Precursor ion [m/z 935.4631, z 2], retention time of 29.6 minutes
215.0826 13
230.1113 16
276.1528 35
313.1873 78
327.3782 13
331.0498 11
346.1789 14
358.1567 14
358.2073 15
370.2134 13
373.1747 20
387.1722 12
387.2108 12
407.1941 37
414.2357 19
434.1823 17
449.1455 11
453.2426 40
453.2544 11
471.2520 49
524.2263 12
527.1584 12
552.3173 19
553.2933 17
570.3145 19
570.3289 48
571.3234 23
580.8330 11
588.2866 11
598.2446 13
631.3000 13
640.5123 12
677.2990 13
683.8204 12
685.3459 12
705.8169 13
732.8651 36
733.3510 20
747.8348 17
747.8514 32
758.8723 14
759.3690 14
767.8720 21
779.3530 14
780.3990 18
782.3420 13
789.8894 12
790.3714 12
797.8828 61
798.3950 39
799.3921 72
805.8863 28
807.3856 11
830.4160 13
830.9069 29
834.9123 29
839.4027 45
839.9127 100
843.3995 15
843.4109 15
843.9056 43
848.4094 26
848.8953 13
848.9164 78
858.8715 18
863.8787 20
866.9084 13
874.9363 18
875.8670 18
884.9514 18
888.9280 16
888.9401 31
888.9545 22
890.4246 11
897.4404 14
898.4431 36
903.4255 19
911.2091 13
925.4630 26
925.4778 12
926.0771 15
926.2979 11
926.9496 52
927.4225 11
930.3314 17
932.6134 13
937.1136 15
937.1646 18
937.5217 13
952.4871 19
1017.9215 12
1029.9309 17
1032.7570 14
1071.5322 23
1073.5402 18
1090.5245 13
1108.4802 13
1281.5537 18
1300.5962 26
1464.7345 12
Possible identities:
  AIQTGVDNPGHPYIMTVG (prob. 99%)
Mods: none
Molecular formula: C82H128N22O26S
Precursor error: +1.4 ppm
Matched intensity: 39%
Bonds covered: 11 of 17
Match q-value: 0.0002
Measured neutral mass: 1868.912 Da
Peak assignments:
839.91	b16-NH3++
313.19	b3
799.39	b8
797.88	b15++
926.95	precursor-NH3++
471.25	b5
570.33	b6
839.40	b16-H2O++
453.24	b5-H2O
407.19	y4
276.15	y3
888.94	b17-H2O++
848.41	b16++
1300.60	y12
1071.53	y10
414.24	b4
552.32	b6-H2O
780.40	y7
553.29	b6-NH3
843.40	y16++
346.18	internal-IMT
1090.52	b11
685.35	b7

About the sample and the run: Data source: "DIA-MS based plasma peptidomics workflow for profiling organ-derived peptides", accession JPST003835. Sample from Mus musculus. The experiment did not involve protease digestion of the sample. These spectra were measured on timsTOF HT.